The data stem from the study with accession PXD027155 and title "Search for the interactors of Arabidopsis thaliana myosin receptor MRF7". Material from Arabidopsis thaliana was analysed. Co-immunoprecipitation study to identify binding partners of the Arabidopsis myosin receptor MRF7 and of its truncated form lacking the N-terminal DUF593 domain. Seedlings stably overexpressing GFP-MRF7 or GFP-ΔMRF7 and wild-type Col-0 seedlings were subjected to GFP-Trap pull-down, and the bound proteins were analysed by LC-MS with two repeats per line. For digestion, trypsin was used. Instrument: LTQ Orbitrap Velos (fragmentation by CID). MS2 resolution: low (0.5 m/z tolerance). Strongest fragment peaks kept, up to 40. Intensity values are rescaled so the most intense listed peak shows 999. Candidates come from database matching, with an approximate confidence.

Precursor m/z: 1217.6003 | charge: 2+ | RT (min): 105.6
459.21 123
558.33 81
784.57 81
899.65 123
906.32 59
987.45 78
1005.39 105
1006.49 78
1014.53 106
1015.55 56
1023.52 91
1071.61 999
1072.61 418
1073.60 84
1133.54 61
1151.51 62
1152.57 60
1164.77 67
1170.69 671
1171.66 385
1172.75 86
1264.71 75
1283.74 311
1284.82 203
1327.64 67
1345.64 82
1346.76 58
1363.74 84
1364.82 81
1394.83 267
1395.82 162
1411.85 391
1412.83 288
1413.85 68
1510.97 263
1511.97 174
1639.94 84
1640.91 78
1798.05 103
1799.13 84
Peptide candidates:
1. MTTEC(+71.04)GTEVQIVGDDLLVTNPK [60%]
2. something else [40%]
Peaks accounted for:
459.21 123 y4
558.33 81 y5
784.57 81 y7
899.65 123 y8 or y17 2+
906.32 59 b8-H2O
987.45 78 ?
1005.39 105 b9-H2O
1006.49 78 b9-H2O iso1
1014.53 106 y9
1015.55 56 y9 iso1
1023.52 91 b9
1071.61 999 y10
1072.61 418 y10 iso1
1073.60 84 ?
1133.54 61 b10-H2O
1151.51 62 b10
1152.57 60 ?
1164.77 67 ?
1170.69 671 y11
1171.66 385 y11 iso1
1172.75 86 ?
1264.71 75 b11
1283.74 311 y12
1284.82 203 y12 iso1
1327.64 67 ?
1345.64 82 b12-H2O
1346.76 58 ?
1363.74 84 b12
1364.82 81 b12 iso1
1394.83 267 y13-NH3
1395.82 162 y13-NH3 iso1
1411.85 391 y13
1412.83 288 y13 iso1
1413.85 68 ?
1510.97 263 y14
1511.97 174 y14 iso1
1639.94 84 y15
1640.91 78 y15 iso1
1798.05 103 y17
1799.13 84 y17 iso1